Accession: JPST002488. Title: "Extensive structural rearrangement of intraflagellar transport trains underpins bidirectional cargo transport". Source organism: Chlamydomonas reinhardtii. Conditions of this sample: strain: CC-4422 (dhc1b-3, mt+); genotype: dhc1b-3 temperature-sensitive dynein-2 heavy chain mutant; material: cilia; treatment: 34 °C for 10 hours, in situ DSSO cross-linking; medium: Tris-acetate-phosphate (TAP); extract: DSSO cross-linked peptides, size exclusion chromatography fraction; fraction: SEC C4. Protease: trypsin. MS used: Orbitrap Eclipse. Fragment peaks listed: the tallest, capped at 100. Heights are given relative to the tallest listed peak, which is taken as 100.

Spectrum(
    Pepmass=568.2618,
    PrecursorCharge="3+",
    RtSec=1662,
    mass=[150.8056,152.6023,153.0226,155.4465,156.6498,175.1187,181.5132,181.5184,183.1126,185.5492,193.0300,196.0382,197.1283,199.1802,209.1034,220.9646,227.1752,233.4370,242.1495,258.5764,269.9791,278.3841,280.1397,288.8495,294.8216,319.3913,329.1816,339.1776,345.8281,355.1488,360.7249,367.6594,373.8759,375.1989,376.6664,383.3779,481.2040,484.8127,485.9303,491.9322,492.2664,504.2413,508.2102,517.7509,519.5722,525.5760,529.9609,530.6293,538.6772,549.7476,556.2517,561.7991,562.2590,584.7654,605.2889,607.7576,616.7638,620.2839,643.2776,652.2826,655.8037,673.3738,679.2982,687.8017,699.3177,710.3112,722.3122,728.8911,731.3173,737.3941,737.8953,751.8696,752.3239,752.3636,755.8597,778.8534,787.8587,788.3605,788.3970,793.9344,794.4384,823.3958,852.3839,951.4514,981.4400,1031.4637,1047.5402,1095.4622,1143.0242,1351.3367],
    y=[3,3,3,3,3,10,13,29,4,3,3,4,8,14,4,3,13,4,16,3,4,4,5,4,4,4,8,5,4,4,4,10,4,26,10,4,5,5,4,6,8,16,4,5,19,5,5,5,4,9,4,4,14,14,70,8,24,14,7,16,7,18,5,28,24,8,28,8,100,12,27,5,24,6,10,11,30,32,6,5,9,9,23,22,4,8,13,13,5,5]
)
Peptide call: GALSAAHDEVM(+15.99)TEAER 0.99
Modified residues: oxidation on M11
Share of listed intensity explained: 63%
Cleavages seen: 12 of 15
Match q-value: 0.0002
Protein match: Uncharacterized protein (CHLRE_12g531800v5, A8IVW2)
Precursor neutral mass: 1701.764 Da
Order not shown by the fragments: G1-A2, D8-E9, A14-E15
Fragment ions: 731.3173 = y13^2+; 605.2889 = y5; 788.3605 = y14^2+ iso1; 787.8587 = y14^2+; 722.3122 = y13-H2O^2+; 687.8017 = y12^2+; 375.1989 = y3; 616.7638 = y10^2+; 699.3177 = y13-CH4SO^2+; 752.3239 = y6; 852.3839 = b9; 951.4514 = b10; 504.2413 = y4; 652.2826 = y11^2+; 242.1495 = b3; 562.2590 = prec-H2O^3+; 620.2839 = y11-CH4SO^2+; 584.7654 = y10-CH4SO^2+; 1095.4622 = y9; 778.8534 = y14-H2O^2+; 755.8597 = y14-CH4SO^2+; 175.1187 = y1; 376.6664 = y6^2+; 367.6594 = y6-H2O^2+; 549.7476 = b11^2+; 329.1816 = b4; 1031.4637 = y9-CH4SO; 607.7576 = y10-H2O^2+; 655.8037 = y12-CH4SO^2+; 643.2776 = y11-H2O^2+; 525.5760 = y14^3+; 481.2040 = int. HDEV; 280.1397 = int. AAH; 209.1034 = int. AH